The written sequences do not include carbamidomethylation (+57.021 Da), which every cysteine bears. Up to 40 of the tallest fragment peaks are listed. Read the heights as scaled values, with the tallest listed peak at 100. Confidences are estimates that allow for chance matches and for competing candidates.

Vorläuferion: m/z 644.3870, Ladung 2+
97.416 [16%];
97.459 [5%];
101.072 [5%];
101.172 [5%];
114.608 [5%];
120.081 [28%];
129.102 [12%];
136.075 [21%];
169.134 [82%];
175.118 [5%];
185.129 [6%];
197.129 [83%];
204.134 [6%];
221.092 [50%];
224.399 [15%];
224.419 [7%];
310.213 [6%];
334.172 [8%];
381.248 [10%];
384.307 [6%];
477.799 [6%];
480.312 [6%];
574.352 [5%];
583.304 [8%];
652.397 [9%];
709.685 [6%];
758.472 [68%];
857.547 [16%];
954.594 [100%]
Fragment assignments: 204.134: y2 +GK, 574.352: y6, 758.472: y8 +LA, 857.547: y9 +V, 954.594: y10 +P, 477.799: y10²⁺, 221.092: b2 +YG, 334.172: b3 +I, 129.102: y1-H2O, 169.134: int PV-CO, 185.129: int LA, 197.129: int PV, 310.213: int IPV, 381.248: int PVLA, 480.312: int PVLAV, 136.075: immonium Y
Best candidate: YGIPVLAVTAVGK, 0.99
PTMs: none | Molecular formula: C61H102N14O16 | Share of listed intensity explained: 80% | Bond coverage: 6 of 12 | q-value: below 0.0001 | Taxon: Nitrososphaera viennensis | Observed mass: 1286.759 Da | Order not fixed by the main ion series: Y1-G2, L6-A7, V8-V11, G12-K13

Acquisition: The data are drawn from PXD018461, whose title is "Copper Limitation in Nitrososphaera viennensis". The sample analysed here came from Nitrososphaera viennensis EN76. The protein sample was treated with trypsin for digestion. The mass spectrometer used for acquisition was Q Exactive Plus. Fragments with a clear isotope pattern were recalculated as singly charged ions.